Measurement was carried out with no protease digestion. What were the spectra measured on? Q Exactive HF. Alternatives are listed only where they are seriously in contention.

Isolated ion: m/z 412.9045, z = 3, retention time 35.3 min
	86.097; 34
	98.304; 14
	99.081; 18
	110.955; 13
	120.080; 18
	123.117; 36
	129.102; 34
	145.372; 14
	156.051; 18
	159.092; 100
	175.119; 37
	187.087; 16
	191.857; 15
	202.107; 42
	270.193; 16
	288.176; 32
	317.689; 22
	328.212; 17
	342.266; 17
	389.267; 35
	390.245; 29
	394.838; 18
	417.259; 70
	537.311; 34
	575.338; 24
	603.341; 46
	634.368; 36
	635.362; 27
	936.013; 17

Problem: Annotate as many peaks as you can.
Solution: 175.119 -> y1, 390.245 -> y3, 537.311 -> y4, 634.368 -> y5, 317.689 -> y5 2+, 270.193 -> b2, 417.259 -> b3, 603.341 -> b4, 389.267 -> a3, 86.097 -> immonium L/I, 120.080 -> immonium F, 159.092 -> immonium W

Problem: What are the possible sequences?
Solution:
#1 RLFWPFSKR, probability 99%

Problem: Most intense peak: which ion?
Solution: For m/z 159.092, the assignment is immonium W: the immonium ion of tryptophan.

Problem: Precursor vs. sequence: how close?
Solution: Error -0.9 ppm vs. calculated m/z 412.9049.

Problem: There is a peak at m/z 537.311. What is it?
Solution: m/z 537.311 is labelled y4, which refers to the last 4 residues (FSKR), charge 1+.

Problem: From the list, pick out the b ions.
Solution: b2, b3 and b4.